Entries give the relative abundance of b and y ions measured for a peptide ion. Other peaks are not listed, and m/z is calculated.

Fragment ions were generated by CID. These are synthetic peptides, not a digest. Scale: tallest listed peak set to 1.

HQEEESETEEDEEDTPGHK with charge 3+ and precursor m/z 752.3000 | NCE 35
262.609   0.02 (b(4)^2+)
266.125   0.28 (b(2))
284.172   0.02 (y(2))
341.193   0.11 (y(3))
370.646   0.09 (b(6)^2+)
392.185   0.06 (y(7)^2+)
395.167   0.02 (b(3))
438.246   0.87 (y(4))
456.707   0.02 (y(8)^2+)
485.691   0.09 (b(8)^2+)
514.220   0.19 (y(9)^2+)
524.210   0.09 (b(4))
539.294   0.70 (y(5))
550.212   0.04 (b(9)^2+)
578.741   0.21 (y(10)^2+)
614.734   0.06 (b(10)^2+)
643.263   0.06 (y(11)^2+)
653.253   0.45 (b(5))
654.321   0.85 (y(6))
672.247   0.15 (b(11)^2+)
693.786   0.30 (y(12)^2+)
736.768   0.11 (b(12)^2+)
740.285   0.85 (b(6))
783.363   0.64 (y(7))
801.824   0.15 (y(14)^2+)
858.803   0.06 (b(14)^2+)
866.345   0.11 (y(15)^2+)
869.327   1.00 (b(7))
909.327   0.30 (b(15)^2+)
912.406   0.34 (y(8))
930.866   0.17 (y(16)^2+)
957.853   0.04 (b(16)^2+)
970.375   0.62 (b(8))
986.364   0.26 (b(17)^2+)
995.388   0.28 (y(17)^2+)
1027.433   0.62 (y(9))
1054.894   0.36 (b(18)^2+)
1059.417   0.43 (y(18)^2+)
1099.417   0.45 (b(9))
1156.475   0.47 (y(10))
1228.460   0.19 (b(10))
1285.518   0.04 (y(11))
1343.487   0.23 (b(11))
1386.566   0.09 (y(12))
1472.530   0.09 (b(12))
1602.640   0.09 (y(14))

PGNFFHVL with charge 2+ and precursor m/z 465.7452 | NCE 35
155.081   0.03 (b(2))
231.170   0.10 (y(2))
269.124   0.07 (b(3))
350.664   1.00 (b(6)^2+)
368.229   0.13 (y(3))
388.708   0.05 (y(6)^2+)
400.198   0.99 (b(7)^2+)
416.193   0.05 (b(4))
515.298   0.10 (y(4))
563.261   0.08 (b(5))
662.366   0.06 (y(5))
700.320   0.40 (b(6))
776.409   0.09 (y(6))
799.389   0.07 (b(7))
833.430   0.12 (y(7))

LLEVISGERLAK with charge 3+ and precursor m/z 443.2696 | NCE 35
227.175   0.07 (b(2))
356.218   0.02 (b(3))
380.719   0.02 (y(7)^2+)
486.795   0.06 (y(9)^2+)
487.335   0.04 (y(4))
551.317   1.00 (y(10)^2+)
607.859   0.08 (y(11)^2+)

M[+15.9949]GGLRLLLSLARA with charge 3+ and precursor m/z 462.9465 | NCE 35
205.064   0.04 (b(2))
215.642   0.04 (y(4)^2+)
246.156   0.08 (y(2))
259.158   0.12 (y(5)^2+)
315.700   0.20 (y(6)^2+)
317.193   0.56 (y(3))
322.681   0.24 (b(6)^2+)
375.170   0.12 (b(4))
379.223   0.84 (b(7)^2+)
428.784   0.16 (y(8)^2+)
430.277   0.48 (y(4))
435.765   1.00 (b(8)^2+)
479.281   0.16 (b(9)^2+)
506.835   0.08 (y(9)^2+)
517.309   1.00 (y(5))
535.823   0.16 (b(10)^2+)
563.377   0.16 (y(10)^2+)
571.342   0.08 (b(11)^2+)
591.888   0.40 (y(11)^2+)
620.398   0.40 (y(12)^2+)
630.393   0.56 (y(6))
644.355   0.12 (b(6))
649.392   0.20 (b(12)^2+)
757.439   0.24 (b(7))
870.523   0.08 (b(8))

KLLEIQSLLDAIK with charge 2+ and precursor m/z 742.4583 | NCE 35
242.186   0.04 (b(2))
260.197   0.04 (y(2))
331.234   0.12 (y(3))
336.718   0.02 (y(6)^2+)
355.270   0.09 (b(3))
363.231   0.02 (b(6)^2+)
444.263   0.05 (y(8)^2+)
446.261   0.11 (y(4))
463.289   0.02 (b(8)^2+)
484.313   0.12 (b(4))
500.806   0.04 (y(9)^2+)
559.345   0.18 (y(5))
565.327   0.09 (y(10)^2+)
577.345   0.20 (b(10)^2+)
597.397   0.16 (b(5))
612.864   0.30 (b(11)^2+)
621.869   0.16 (y(11)^2+)
669.406   0.27 (b(12)^2+)
672.429   0.12 (y(6))
678.411   0.38 (y(12)^2+)
725.456   1.00 (b(6))
759.461   0.18 (y(7))
887.520   0.21 (y(8))
925.572   0.16 (b(8))
1000.604   0.25 (y(9))
1038.656   0.07 (b(9))
1129.646   0.25 (y(10))
1153.683   0.21 (b(10))
1224.720   0.21 (b(11))
1242.730   0.20 (y(11))
1337.804   0.27 (b(12))
1355.814   0.09 (y(12))

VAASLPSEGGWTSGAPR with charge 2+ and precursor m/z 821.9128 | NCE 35
272.172   0.03 (y(2))
343.209   0.03 (y(3))
400.230   0.03 (y(4))
442.266   0.12 (b(5))
487.262   0.04 (y(5))
588.310   0.06 (y(6))
601.283   0.14 (y(12)^2+)
657.826   0.06 (y(13)^2+)
701.341   0.03 (y(14)^2+)
736.860   0.09 (y(15)^2+)
755.393   0.02 (b(8))
774.389   0.02 (y(7))
812.415   0.08 (b(9))
831.411   0.03 (y(8))
888.432   0.09 (y(9))
1017.475   0.02 (y(10))
1055.516   0.03 (b(11))
1104.507   0.02 (y(11))
1156.563   0.02 (b(12))
1201.560   1.00 (y(12))
1243.595   0.01 (b(13))
1314.644   0.03 (y(13))
1371.654   0.06 (b(15))
1401.676   0.01 (y(14))

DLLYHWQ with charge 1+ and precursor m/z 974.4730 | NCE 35
333.156   0.01 (y(2))
342.202   0.02 (b(3))
470.215   0.19 (y(3))
505.266   0.02 (b(4))
633.278   0.10 (y(4))
642.325   0.45 (b(5))
746.362   0.06 (y(5))
828.404   1.00 (b(6))
859.446   0.12 (y(6))

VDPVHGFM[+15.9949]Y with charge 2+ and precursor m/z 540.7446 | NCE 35
182.081   0.08 (y(1))
215.103   0.11 (b(2))
312.155   0.02 (b(3))
329.117   0.08 (y(2))
411.224   0.03 (b(4))
433.697   1.00 (y(7)^2+)
450.208   0.30 (b(8)^2+)
476.185   0.02 (y(3))
491.210   0.04 (y(8)^2+)
548.283   0.14 (b(5))
605.304   0.01 (b(6))
670.265   0.07 (y(5))
752.373   0.09 (b(7))
769.334   0.02 (y(6))
866.387   0.50 (y(7))
899.408   0.15 (b(8))
981.413   0.03 (y(8))

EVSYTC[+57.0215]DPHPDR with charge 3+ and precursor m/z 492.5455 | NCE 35
175.119   0.02 (y(1))
229.118   0.04 (b(2))
311.159   0.40 (y(5)^2+)
368.672   0.09 (y(6)^2+)
387.199   0.07 (y(3))
448.688   0.42 (y(7)^2+)
499.211   1.00 (y(8)^2+)
580.261   0.13 (b(5))
621.310   0.08 (y(5))
624.259   0.49 (y(10)^2+)
673.793   0.01 (y(11)^2+)
736.337   0.02 (y(6))
855.319   0.04 (b(7))

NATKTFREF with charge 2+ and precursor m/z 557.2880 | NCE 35
186.087   0.11 (b(2))
258.642   0.02 (b(5)^2+)
287.135   0.09 (b(3))
410.227   0.05 (b(7)^2+)
414.224   0.09 (y(6)^2+)
415.230   0.04 (b(4))
451.230   0.09 (y(3))
464.748   0.46 (y(7)^2+)
474.749   0.25 (b(8)^2+)
500.267   0.23 (y(8)^2+)
516.278   0.07 (b(5))
598.298   0.30 (y(4))
699.346   1.00 (y(5))
819.447   0.05 (b(7))
827.441   0.43 (y(6))
928.489   0.27 (y(7))

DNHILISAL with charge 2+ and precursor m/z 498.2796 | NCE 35
203.139   0.13 (y(2))
290.171   0.43 (y(3))
367.136   0.07 (b(3))
397.214   0.02 (b(7)^2+)
403.255   0.18 (y(4))
432.732   1.00 (b(8)^2+)
480.220   0.13 (b(4))
516.339   0.03 (y(5))
593.304   0.23 (b(5))
706.388   0.97 (b(6))
793.420   0.23 (b(7))
864.457   0.42 (b(8))

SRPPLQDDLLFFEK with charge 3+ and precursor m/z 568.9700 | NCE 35
219.627   0.02 (b(4)^2+)
244.140   0.14 (b(2))
276.155   0.13 (y(2))
285.650   0.02 (y(4)^2+)
340.198   0.36 (b(6)^2+)
341.193   0.19 (b(3))
342.192   0.05 (y(5)^2+)
397.711   0.13 (b(7)^2+)
398.734   0.05 (y(6)^2+)
423.224   0.26 (y(3))
438.246   0.03 (b(4))
455.225   0.23 (b(8)^2+)
456.247   0.07 (y(7)^2+)
511.767   1.00 (b(9)^2+)
513.761   0.07 (y(8)^2+)
551.330   0.46 (b(5))
577.790   0.04 (y(9)^2+)
641.843   0.27 (b(11)^2+)
679.389   0.12 (b(6))
683.376   0.66 (y(5))
715.377   0.11 (b(12)^2+)
731.385   0.25 (y(12)^2+)
779.899   0.27 (b(13)^2+)
794.416   0.03 (b(7))
796.460   0.21 (y(6))
909.442   0.07 (b(8))
911.487   0.12 (y(7))
1022.527   0.04 (b(9))
1026.514   0.32 (y(8))
1135.611   0.01 (b(10))
1154.573   0.04 (y(9))

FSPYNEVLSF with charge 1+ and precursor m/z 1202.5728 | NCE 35
495.224   0.02 (b(4))
594.313   0.01 (y(5))
609.267   0.05 (b(5))
708.356   0.04 (y(6))
738.309   0.15 (b(6))
837.378   0.52 (b(7))
871.420   0.03 (y(7))
950.462   1.00 (b(8))
968.472   0.96 (y(8))
1037.494   0.61 (b(9))
1055.504   0.03 (y(9))

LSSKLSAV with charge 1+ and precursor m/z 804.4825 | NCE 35
416.250   0.14 (b(4))
517.334   0.07 (y(5))
529.334   0.42 (b(5))
604.366   0.11 (y(6))
616.366   0.33 (b(6))
687.404   1.00 (b(7))
691.398   0.02 (y(7))